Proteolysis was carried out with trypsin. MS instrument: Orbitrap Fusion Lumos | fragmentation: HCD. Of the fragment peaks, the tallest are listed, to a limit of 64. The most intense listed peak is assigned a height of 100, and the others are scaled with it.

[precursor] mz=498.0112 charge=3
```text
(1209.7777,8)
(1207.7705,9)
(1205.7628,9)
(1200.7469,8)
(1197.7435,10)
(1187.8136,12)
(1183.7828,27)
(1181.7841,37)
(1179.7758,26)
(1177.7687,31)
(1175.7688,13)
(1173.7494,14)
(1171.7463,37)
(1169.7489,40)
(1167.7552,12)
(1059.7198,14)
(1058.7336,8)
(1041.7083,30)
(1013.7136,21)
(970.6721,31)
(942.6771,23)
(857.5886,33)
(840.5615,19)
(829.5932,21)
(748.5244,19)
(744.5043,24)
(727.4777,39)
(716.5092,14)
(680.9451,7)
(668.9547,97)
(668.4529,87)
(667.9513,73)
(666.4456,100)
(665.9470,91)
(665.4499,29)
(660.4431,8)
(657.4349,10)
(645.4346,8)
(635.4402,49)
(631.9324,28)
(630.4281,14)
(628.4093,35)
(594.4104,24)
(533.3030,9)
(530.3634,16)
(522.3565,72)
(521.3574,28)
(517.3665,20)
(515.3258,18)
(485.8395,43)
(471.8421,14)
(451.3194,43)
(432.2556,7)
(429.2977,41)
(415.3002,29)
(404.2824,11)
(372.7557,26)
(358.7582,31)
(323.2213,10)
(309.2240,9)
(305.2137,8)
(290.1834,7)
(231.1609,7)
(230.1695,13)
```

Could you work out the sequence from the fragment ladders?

The precursor m/z of 498.0112 at charge 3+ translates to a neutral mass of 1491.012 Da.

Start at 19.018 (water plus a proton) and follow the y series from the C-terminus:
y1 451.3194: +432.3016 = K(+304.21)
y2 522.3565: +71.0371 = A
y3 635.4402: +113.0837 = L/I
y4 748.5244: +113.0842 = L/I
Delta mass, final y ion to intact peptide (MH+): 743.49 = a stretch of undetermined residues

Series: b; read from: N-terminus; start: a proton (1.007):
b ion 645.4346: +644.4273 = a stretch of undetermined residues
b ion 744.5043: +99.0697 = V
b ion 857.5886: +113.0843 = L/I
b ion 970.6721: +113.0835 = L/I
b ion 1041.7083: +71.0362 = A
MH+ - H2O - last b ion: 432.30 = K(+304.21)

From these steps alone: [644.4273 Da]VLLAK[TMTpro]. I and L are not distinguished.

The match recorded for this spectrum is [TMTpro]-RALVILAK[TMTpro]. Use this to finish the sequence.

Gap 644.4273 -> [TMTpro]-RAL (644.429)
Its calculated mass is 1491.016 Da, and the precursor gives 1491.012.

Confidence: secure, 99%
Ions assigned:
- 451.32: y1
- 522.36: y2
- 635.44: y3
- 748.52: y4
- 231.16: b1^2+
- 645.43: b3
- 323.22: b3^2+
- 744.50: b4
- 372.76: b4^2+
- 857.59: b5
- 429.30: b5^2+
- 970.67: b6
- 485.84: b6^2+
- 1041.71: b7
- 521.36: b7^2+
- 515.33: b2-NH3
- 628.41: b3-NH3
- 727.48: b4-NH3
- 840.56: b5-NH3
- 716.51: a4
- 829.59: a5
- 942.68: a6
- 1013.71: a7
- 305.21: whole tag